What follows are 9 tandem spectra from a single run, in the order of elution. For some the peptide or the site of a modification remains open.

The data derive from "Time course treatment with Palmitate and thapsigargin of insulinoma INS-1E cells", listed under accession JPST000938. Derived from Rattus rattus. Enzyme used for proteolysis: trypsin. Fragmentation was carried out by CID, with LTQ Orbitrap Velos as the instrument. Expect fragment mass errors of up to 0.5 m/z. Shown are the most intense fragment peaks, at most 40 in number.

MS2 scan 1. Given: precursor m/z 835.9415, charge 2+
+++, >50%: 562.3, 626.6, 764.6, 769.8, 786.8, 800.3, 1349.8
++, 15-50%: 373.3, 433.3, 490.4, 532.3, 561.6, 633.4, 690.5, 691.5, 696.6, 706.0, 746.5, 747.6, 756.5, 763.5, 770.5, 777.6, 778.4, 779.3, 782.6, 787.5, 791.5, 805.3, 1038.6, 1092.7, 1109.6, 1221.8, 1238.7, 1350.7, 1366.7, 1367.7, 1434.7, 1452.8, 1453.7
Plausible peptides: unidentified

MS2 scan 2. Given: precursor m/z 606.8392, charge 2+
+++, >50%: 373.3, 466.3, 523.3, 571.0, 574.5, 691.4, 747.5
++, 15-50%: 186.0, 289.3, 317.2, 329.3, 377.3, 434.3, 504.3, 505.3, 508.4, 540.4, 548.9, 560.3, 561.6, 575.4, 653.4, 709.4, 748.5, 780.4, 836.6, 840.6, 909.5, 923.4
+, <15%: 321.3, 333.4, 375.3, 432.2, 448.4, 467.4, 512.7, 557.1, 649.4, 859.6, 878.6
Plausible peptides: unassigned

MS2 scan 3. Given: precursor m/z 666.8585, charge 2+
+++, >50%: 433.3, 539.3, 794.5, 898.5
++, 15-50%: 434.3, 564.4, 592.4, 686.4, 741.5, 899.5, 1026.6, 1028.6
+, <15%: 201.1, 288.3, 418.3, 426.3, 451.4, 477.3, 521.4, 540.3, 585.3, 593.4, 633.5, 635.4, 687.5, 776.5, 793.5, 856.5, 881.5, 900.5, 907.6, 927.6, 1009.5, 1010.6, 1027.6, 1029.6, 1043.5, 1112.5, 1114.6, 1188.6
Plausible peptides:
#1 (+304.21)-TADSDLPGPR, probability 75%
#2 anything else, probability 25%
Annotation:
m/z 426.3: y4
m/z 477.3: b2
m/z 521.4: y5-H2O
m/z 539.3: y5
m/z 540.3: y5 M+1
m/z 564.4: a3
m/z 592.4: b3
m/z 593.4: b3 M+1
m/z 741.5: y7
m/z 776.5: b5-H2O
m/z 794.5: b5
m/z 856.5: y8
m/z 907.6: b6
m/z 927.6: y9
m/z 1043.5: b8-H2O

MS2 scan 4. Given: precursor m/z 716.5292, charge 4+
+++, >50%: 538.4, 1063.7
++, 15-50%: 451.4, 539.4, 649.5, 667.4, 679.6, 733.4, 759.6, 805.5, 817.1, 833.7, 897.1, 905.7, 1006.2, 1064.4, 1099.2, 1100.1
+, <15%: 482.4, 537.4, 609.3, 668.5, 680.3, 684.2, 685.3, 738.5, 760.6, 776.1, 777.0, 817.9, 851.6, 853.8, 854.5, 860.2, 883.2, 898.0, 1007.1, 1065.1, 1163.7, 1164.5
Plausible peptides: not identified

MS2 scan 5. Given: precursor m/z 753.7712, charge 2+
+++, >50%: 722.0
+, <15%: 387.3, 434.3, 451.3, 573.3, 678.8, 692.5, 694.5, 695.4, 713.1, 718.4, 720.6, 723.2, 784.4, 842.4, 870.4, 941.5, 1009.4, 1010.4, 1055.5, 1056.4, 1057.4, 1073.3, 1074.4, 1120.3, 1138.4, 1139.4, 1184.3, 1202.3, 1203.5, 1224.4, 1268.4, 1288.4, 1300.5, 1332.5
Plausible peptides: no peptide assigned

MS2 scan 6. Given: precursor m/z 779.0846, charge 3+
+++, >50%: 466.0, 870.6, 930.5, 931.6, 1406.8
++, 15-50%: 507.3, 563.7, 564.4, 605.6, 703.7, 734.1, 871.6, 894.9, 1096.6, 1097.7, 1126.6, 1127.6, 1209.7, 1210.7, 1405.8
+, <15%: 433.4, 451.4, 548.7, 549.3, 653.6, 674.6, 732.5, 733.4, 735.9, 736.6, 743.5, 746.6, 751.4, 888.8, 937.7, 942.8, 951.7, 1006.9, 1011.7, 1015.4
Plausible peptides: not identified

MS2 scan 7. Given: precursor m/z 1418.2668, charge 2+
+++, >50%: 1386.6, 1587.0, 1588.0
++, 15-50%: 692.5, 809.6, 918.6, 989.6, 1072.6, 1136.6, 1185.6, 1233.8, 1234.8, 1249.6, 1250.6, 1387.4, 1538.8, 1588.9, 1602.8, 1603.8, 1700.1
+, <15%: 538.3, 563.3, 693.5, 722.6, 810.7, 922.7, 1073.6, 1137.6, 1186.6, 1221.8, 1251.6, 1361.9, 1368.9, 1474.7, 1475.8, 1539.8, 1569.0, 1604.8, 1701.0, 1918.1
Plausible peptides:
#1 (+304.21)-EEEPEAM(+15.99)LPGAQPTLISAISK(+304.21), probability 99%
Monoisotopic mass: 2834.5197 Da
Annotation:
m/z 538.3: y2
m/z 563.3: b2
m/z 692.5: b3
m/z 693.5: b3 M+1
m/z 722.6: y4
m/z 809.6: y5
m/z 810.7: y5 M+1
m/z 918.6: b5
m/z 922.7: y6
m/z 989.6: b6
m/z 1072.6: y18²⁺
m/z 1136.6: b7
m/z 1137.6: b7 M+1
m/z 1221.8: a8
m/z 1233.8: y9
m/z 1234.8: y9 M+1
m/z 1249.6: b8
m/z 1250.6: b8 M+1
m/z 1361.9: y10
m/z 1474.7: b11
m/z 1475.8: b11 M+1
m/z 1569.0: y13-H2O
m/z 1587.0: y13
m/z 1588.0: y13 M+1
m/z 1602.8: b12
m/z 1603.8: b12 M+1
m/z 1700.1: y14
m/z 1701.0: y14 M+1
m/z 1918.1: y16

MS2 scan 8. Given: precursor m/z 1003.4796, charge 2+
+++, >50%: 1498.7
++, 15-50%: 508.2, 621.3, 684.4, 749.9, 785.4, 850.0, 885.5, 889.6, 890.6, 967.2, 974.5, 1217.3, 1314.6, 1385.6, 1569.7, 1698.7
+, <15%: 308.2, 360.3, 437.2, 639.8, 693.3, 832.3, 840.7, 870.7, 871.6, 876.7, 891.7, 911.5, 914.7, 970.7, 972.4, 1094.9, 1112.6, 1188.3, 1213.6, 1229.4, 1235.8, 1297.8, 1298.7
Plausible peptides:
#1 (+304.21)-DSQASPAHSAM(+15.99)AEEVR, probability 35%
#2 (+304.21)-DSGFSSLNDSSSERGR via the M+1 peak, probability 5%
#3 anything else, probability 60%
Another sequence also explains some of the peaks.
Annotation, assuming the first:
m/z 1213.6: y11
m/z 1385.6: b11-H2O
m/z 1569.7: y15-NH3

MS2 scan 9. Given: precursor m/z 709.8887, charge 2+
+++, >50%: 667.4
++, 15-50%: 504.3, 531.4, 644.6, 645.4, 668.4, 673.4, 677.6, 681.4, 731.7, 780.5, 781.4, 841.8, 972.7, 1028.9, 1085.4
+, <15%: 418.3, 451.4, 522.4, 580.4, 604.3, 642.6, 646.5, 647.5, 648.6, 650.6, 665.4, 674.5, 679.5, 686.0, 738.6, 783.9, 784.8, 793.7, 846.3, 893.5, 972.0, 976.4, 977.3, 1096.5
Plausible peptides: no peptide assigned